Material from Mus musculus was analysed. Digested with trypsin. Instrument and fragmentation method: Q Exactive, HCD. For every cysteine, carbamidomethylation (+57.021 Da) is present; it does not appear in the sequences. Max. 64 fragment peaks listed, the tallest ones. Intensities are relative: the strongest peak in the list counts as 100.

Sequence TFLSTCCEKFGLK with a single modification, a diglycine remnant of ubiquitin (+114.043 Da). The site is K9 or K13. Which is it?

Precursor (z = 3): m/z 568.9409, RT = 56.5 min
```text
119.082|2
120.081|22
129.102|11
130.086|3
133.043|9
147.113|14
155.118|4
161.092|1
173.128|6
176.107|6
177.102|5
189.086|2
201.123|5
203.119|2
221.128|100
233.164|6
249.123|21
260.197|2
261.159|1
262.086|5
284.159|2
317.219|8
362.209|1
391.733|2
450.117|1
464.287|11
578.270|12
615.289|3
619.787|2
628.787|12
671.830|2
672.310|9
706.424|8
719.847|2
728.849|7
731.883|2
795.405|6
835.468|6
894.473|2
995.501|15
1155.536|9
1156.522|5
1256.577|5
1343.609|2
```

With the modification on K9 there is a fit to y1+ at 147.113, y3+ at 317.219 and y4+ at 464.287; with it on K13 there is not. Site = K9; peptide = TFLSTCCEK[GG]FGLK.

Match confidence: 99%
Peak identities: 120.081 (F immonium), 129.102 (y1-H2O+), 130.086 (y1-NH3+), 133.043 (C(cam) immonium), 147.113 (y1+), 161.092 (internal ST-CO), 173.128 (internal LS-CO), 189.086 (internal ST), 201.123 (internal LS), 221.128 (a2+), 233.164 (internal FL-CO), 249.123 (b2+), 260.197 (y2+), 261.159 (internal FL), 262.086 (internal TC), 317.219 (y3+), 362.209 (b3+), 464.287 (y4+), 578.270 (y8++), 619.787 (y9-H2O++), 628.787 (y9++), 672.310 (y10++), 706.424 (y5+), 719.847 (y11-H2O++), 728.849 (y11++), 835.468 (y6+), 995.501 (y7+), 1155.536 (y8+), 1256.577 (y9+), 1343.609 (y10+)